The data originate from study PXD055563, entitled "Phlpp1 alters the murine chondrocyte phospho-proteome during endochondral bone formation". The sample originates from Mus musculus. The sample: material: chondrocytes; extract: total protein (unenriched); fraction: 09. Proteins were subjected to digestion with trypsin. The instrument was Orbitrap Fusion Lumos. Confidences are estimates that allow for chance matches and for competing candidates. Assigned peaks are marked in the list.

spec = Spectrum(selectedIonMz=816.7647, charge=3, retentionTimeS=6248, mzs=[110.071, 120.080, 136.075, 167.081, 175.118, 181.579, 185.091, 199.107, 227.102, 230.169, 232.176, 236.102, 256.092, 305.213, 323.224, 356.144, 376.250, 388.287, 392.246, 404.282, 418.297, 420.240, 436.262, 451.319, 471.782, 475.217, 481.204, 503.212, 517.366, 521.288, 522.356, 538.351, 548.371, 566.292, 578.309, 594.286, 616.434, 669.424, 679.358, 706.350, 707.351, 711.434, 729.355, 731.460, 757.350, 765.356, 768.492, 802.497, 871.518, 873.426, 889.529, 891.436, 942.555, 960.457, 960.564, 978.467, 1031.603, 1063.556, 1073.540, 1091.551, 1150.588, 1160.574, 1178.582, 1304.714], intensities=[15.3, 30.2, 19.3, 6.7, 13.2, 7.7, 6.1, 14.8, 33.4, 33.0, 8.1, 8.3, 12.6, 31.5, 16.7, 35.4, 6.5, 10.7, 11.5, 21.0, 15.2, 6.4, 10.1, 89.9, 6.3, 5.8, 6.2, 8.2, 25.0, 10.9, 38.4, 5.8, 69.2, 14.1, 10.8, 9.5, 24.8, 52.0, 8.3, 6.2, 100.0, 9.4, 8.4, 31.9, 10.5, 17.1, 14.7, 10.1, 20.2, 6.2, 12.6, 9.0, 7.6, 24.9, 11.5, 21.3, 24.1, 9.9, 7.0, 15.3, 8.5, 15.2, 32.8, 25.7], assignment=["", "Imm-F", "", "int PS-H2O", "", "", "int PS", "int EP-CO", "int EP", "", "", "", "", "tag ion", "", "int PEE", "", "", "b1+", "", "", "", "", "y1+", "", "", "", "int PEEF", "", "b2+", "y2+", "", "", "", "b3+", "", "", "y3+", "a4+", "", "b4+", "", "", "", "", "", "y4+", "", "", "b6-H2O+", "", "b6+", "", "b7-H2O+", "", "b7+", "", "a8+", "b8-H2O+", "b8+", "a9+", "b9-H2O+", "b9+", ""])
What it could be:
- [TMTpro]-SEGEPSSLSPEEFVFAK[TMTpro] [0.99]
Formula: C98[13C]14H172N20[15N]4O36
Theoretical neutral mass: 2447.2717 Da
Error: +0.2 ppm
Intensity explained: 54%
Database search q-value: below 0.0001
Protein: DNA replication complex GINS protein SLD5 (Gins4, Q99LZ3)
Neutral mass: 2447.272 Da
Order not shown by the fragments: P5-S6, P10-F13